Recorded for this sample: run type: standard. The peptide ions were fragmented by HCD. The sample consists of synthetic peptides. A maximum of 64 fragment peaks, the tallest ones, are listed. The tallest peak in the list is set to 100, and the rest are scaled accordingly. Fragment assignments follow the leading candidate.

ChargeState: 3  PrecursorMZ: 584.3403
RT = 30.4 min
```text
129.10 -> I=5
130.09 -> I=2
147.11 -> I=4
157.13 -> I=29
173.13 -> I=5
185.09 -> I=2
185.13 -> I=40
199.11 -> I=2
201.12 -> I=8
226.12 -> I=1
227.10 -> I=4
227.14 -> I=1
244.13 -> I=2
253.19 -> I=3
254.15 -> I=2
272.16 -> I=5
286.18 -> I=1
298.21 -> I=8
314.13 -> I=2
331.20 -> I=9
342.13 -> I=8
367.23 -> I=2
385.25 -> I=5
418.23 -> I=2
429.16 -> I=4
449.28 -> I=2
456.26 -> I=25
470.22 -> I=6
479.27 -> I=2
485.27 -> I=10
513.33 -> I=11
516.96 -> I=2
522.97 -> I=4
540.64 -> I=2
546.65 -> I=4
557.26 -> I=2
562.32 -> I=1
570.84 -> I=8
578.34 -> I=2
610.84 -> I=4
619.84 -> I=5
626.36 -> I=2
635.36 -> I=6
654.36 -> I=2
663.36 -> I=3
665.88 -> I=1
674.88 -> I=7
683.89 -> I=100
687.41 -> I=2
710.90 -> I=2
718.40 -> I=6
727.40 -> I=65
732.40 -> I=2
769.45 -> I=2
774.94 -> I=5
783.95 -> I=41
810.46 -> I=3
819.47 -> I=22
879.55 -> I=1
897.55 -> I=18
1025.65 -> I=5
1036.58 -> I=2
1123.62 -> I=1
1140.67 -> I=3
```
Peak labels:
- y1-H2O+, 129.10
- y1-NH3+, 130.09
- y1+, 147.11
- a2+, 157.13
- int. LS-CO, 173.13
- int. SP, 185.09
- b2+, 185.13
- int. PE-CO, 199.11
- int. LS, 201.12
- int. PE, 227.10
- int. DK, 244.13
- int. ALS-H2O, 254.15
- int. ALS, 272.16
- b3+, 298.21
- int. SPE, 314.13
- y3+, 331.20
- int. PED, 342.13
- b4-H2O+, 367.23
- b4+, 385.25
- y4+, 418.23
- int. SPED, 429.16
- y8++, 449.28
- int. PEDK, 470.22
- y13+++, 485.27
- y9++, 513.33
- y14+++, 522.97
- y15+++, 546.65
- y10++, 570.84
- precursor-H2O+++, 578.34
- y11-H2O++, 626.36
- y11++, 635.36
- y12-H2O++, 674.88
- y12++, 683.89
- y6+, 687.41
- y13-H2O++, 718.40
- y13++, 727.40
- y14-H2O++, 774.94
- y14++, 783.95
- y15-H2O++, 810.46
- y15++, 819.47
- y8-H2O+, 879.55
- y8+, 897.55
- y9+, 1025.65
- y10+, 1140.67
Best hit: LALSPEDKPIRLSPSK
Match probability: 99%
Competing matches: -
Precursor error: +0.1 ppm
Bond coverage: 12 of 15
Precursor neutral mass: 1749.999 Da
Order taken from the database: P9-I10, R11-L12, P14-S15